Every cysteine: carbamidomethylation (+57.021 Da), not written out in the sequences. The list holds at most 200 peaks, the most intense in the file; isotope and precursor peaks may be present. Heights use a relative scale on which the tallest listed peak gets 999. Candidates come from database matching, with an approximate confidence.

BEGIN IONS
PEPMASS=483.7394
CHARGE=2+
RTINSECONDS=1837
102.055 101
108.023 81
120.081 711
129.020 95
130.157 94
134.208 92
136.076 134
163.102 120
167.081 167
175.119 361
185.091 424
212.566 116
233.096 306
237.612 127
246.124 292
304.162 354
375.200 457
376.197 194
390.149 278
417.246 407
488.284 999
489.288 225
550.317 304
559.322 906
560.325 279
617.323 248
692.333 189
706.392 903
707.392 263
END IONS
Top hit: EMFAALER (0.99)
Molecular formula: C42H67N11O13S
Calculated mass: 965.4641 Da
Explained intensity: 66%
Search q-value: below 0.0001
Protein: HTH-type transcriptional regulator McbR (mcbR3, A0A0D8FU66)
Location: 202-209
Observed mass: 965.464 Da
Residues whose order the peaks leave open: E1-M2
Ion assignments: a1 = 102.055 | immonium F = 120.081 | y1 = 175.119 | a2 = 233.096 | y2 = 304.162 | b3-H2O = 390.149 | y3 = 417.246 | y4 = 488.284 | y4 13C = 489.288 | y5 = 559.322 | y5 13C = 560.325 | y6 = 706.392 | y6 13C = 707.392

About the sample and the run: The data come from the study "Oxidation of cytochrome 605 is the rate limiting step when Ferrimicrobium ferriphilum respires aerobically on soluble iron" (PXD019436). Material from Ferrimicrobium acidiphilum DSM 19497 was analysed. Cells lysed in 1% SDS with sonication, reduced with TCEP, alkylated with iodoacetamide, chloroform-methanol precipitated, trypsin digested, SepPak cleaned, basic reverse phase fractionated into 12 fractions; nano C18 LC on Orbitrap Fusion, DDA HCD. Experimental condition: strain: DSM 19497; material: cells. The peptides result from digestion with trypsin. Instrument: Orbitrap Fusion (fragmentation by HCD).